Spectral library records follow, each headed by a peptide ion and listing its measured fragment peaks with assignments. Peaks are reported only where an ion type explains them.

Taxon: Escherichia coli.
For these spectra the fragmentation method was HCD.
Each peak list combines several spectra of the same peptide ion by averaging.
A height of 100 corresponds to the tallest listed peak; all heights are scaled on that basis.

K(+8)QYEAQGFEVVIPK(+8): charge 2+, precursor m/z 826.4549
[101.071, 12] imm. Q
[102.055, 10] imm. E
[120.081, 33] imm. F
[136.075, 22] imm. Y
[137.116, 82] y1-H2O+
[155.127, 39] y1+
[177.102, 7] int(GF-CO)
[186.087, 15] int(QG)
[200.102, 5] int(AQ)
[205.097, 7] int(GF)
[234.168, 23] y2-H2O+
[247.164, 11] b2-H2O+
[248.148, 8] b2-NH3+
[252.179, 100] y2+
[265.174, 8] b2+
[277.118, 8] int(FE)
[292.128, 5] int(QY)
[293.112, 7] int(YE)
[334.139, 10] int(GFE)
[365.263, 8] y3+
[433.207, 10] int(GFEV)
[628.315, 6] b5+
[756.375, 9] b6+
[813.396, 10] b7+
[960.462, 8] b8+
[1089.506, 24] b9+
[1188.572, 12] b10+
Certainty: 99%

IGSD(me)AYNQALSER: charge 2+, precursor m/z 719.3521
[102.055, 32] imm. E
[127.050, 16] int(GS-H2O)
[136.076, 49] imm. Y
[143.118, 16] a2+
[145.061, 24] int(GS)
[158.092, 16] y1-NH3+
[171.113, 58] b2+
[175.119, 76] y1+
[201.087, 22] int(D(me)A)
[240.134, 19] b3-H2O+
[243.109, 22] int(NQ)
[256.093, 32] int(GSD(me)-H2O)
[258.145, 24] b3+
[270.108, 18] int(SD(me)A-H2O)
[274.103, 20] int(GSD(me))
[288.118, 21] int(SD(me)A)
[304.161, 18] y2+
[314.145, 21] int(NQA)
[345.140, 28] int(GSD(me)A)
[369.176, 15] b4-H2O+
[391.194, 58] y3+
[504.278, 36] y4+
[575.315, 54] y5+
[703.373, 40] y6+
[800.389, 15] y7-NH3+
[817.416, 95] y7+
[980.478, 100] y8+
[1051.517, 73] y9+
[1324.611, 34] y12+
Certainty: 99%

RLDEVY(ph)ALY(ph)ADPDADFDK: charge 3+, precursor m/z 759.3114
[262.139, 8] y2+
[385.218, 8] b3+
[409.207, 21] y3+
[524.235, 6] y4+
[595.270, 16] y5+
[789.343, 6] y7-H2O+
[807.350, 100] y7+
[922.378, 7] y8+
[993.417, 7] y9+
[1040.480, 17] b8+
Certainty: 99%